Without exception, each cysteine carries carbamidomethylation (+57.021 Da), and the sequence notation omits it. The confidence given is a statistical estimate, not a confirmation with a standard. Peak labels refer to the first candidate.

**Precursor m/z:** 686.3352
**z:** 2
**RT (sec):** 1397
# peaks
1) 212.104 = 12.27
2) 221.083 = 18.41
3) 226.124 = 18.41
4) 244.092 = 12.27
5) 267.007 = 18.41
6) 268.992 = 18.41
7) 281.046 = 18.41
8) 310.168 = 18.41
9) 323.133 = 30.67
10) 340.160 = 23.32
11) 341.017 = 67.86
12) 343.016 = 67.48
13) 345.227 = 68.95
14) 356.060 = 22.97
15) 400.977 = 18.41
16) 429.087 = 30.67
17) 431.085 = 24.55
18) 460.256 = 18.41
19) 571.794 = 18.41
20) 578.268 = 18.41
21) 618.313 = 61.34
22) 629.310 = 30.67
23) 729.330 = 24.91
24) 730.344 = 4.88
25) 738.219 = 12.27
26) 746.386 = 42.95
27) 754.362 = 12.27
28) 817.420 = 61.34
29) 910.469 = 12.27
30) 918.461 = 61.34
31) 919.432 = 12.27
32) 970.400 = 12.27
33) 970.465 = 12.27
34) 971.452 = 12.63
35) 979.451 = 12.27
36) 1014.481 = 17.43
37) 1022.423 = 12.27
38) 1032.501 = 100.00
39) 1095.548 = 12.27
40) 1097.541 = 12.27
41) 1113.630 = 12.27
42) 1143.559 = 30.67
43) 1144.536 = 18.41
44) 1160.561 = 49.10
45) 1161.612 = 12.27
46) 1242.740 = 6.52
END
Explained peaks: {"y10": 1032.501, "y3": 345.227, "y6": 618.313, "y8": 817.420, "y9": 918.461, "y11": 1160.561, "y7": 746.386, "b3-NH3": 323.133, "y12(2+)": 629.310, "y11-NH3": 1143.559, "b3": 340.160, "y4": 460.256, "y10-H2O": 1014.481, "b2": 212.104, "ADG internal": 244.092, "b7": 754.362}
Match: NPQNTAQSADGIR
Confidence: 0.75
Next best: NPQNTAQSADGLR - 0.25
Leucine and isoleucine cannot be told apart here.
Measured neutral mass: 1370.656 Da

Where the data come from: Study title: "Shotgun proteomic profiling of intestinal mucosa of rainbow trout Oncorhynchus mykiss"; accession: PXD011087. Sampled organism(s): Oncorhynchus mykiss. Posterior intestinal mucosa scraped, pooled from 3 fish, lysed in urea/thiourea/CHAPS buffer, FASP digestion with trypsin/Lys-C, iRT peptides spiked; microflow C18 LC on TripleTOF 5600+, information-dependent acquisition (Top-40) for library, SWATH for quantification. Sample conditions: material: posterior intestinal mucosa; treatment: Yersinia ruckeri biotype 1 (CSF007-82) bath exposure; time: 3 days post exposure; extract: FASP tryptic digest. Proteins were proteolysed with trypsin. Mass spectrometer used: TripleTOF 5600.